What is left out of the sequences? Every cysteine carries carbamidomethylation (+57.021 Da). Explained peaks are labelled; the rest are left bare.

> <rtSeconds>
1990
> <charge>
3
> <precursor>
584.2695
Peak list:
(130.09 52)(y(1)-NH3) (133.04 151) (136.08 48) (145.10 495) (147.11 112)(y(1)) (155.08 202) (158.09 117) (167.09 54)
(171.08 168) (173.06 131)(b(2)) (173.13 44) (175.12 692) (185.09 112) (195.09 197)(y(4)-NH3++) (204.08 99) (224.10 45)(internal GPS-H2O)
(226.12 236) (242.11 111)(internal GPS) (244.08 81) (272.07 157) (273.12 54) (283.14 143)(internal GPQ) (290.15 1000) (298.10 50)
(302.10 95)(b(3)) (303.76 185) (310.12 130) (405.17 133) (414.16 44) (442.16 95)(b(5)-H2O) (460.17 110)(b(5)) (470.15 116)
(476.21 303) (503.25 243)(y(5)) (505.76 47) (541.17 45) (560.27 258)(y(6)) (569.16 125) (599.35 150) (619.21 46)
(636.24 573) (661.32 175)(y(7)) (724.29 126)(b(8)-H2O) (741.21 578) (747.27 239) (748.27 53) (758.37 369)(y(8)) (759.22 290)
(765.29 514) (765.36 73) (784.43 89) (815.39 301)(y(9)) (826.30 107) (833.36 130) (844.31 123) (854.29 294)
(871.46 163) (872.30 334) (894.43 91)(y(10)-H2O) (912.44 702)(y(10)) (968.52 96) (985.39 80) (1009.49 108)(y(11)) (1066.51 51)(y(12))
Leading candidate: N(deam)GETGPQGPPGPTGPSGDK, 95%
Elemental formula: C72H111N21O30; Explained intensity: 28%; Bonds covered: 12 of 18; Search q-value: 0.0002; Protein's organism: Equus caballus; Neutral mass: 1749.787 Da

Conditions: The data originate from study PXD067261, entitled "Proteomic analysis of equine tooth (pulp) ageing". The analysed material came from Equus caballus. Experimental condition: material: dental pulp of cheek tooth; extract: guanidine hydrochloride extract. Proteolysis was carried out with trypsin. Spectrometer: Q Exactive HF.